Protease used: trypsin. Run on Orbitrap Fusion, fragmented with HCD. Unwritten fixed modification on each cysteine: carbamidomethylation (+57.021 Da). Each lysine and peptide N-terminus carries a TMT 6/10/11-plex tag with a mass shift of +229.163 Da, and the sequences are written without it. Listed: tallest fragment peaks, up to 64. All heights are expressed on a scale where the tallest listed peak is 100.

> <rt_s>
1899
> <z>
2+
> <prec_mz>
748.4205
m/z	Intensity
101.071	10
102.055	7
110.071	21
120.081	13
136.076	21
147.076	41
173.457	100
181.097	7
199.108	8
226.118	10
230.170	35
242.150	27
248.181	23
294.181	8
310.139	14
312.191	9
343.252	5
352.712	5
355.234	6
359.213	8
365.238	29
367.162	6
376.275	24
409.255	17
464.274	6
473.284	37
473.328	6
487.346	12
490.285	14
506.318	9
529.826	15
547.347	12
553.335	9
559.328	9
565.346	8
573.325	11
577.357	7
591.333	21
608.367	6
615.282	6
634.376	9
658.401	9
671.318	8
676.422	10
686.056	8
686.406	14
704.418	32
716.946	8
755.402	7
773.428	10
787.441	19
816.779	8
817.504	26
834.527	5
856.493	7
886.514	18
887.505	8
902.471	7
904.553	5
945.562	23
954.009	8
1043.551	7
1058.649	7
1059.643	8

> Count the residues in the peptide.
A total of 11 residues.

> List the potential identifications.
YPTILQLAGYQ
Certainty: confident
Competing matches: -

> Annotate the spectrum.
147.076 -> y1 | 310.139 -> y2 | 367.162 -> y3 | 490.285 -> b2 | 591.333 -> b3 | 704.418 -> b4 | 817.504 -> b5 | 945.562 -> b6 | 1058.649 -> b7 | 573.325 -> b3-18 | 686.406 -> b4-18 | 365.238 -> a1 | 676.422 -> a4 | 242.150 -> internal LAG | 294.181 -> internal PTI-18 | 312.191 -> internal PTI | 355.234 -> internal ILQ | 553.335 -> internal PTILQ | 101.071 -> immonium Q | 136.076 -> immonium Y | 230.170 -> tag ion | 1059.643 -> b7 M+1

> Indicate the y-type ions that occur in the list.
y1, y2 and y3.

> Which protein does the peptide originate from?
Tektin-4 (TEKT4, Q8WW24), residues 425 to 435; it is shared, with other genes numbering 1.

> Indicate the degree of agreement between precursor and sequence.
Against the calculated m/z of 748.4215, the error is -1.4 ppm.